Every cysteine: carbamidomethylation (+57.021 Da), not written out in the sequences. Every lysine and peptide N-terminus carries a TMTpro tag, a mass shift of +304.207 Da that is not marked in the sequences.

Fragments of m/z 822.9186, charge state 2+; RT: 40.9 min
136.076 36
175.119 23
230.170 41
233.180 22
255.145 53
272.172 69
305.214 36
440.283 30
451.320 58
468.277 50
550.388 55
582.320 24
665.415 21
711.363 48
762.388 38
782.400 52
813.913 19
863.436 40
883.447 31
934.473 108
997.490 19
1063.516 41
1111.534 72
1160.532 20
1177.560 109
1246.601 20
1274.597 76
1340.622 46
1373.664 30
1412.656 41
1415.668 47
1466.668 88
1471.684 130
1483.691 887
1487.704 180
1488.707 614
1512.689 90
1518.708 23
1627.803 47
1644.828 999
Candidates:
1. YNEATGGNYVPR (confident)
Mods: only the fixed ones
Molecular formula: C66[13C]7H110N18[15N]2O23
Calculated mass: 1643.8228 Da
Precursor error: -0.1 ppm
Cleavages seen: 10 of 11
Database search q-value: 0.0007
Taxon: Rattus norvegicus
Precursor neutral mass: 1643.823 Da
Cleavage: one end was not made by the enzyme
Peaks accounted for: 136.076 immonium Y, 175.119 y1, 255.145 y2-NH3, 272.172 y2, 305.214 cleaved tag, 440.283 a1, 468.277 b1, 582.320 b2, 711.363 b3, 762.388 y7, 782.400 b4, 813.913 parent-H2O++, 863.436 y8, 883.447 b5, 934.473 y9, 997.490 b7, 1063.516 y10, 1111.534 b8, 1160.532 y11-NH3, 1177.560 y11, 1246.601 a9, 1274.597 b9, 1373.664 b10, 1644.828 parent

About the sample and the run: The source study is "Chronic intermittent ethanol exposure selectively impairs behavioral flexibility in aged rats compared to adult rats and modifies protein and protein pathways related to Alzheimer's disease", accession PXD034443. Sample from Rattus norvegicus. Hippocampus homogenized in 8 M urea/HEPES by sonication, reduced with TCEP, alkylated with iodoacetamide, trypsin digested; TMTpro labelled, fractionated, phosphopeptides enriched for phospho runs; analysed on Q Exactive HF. The sample: material: hippocampus; time: young adult (8 weeks old at start); tmt mix: ethanol gavage and water gavage rats; fraction: 18. The proteins underwent trypsin digestion. What were the spectra measured on? Q Exactive HF.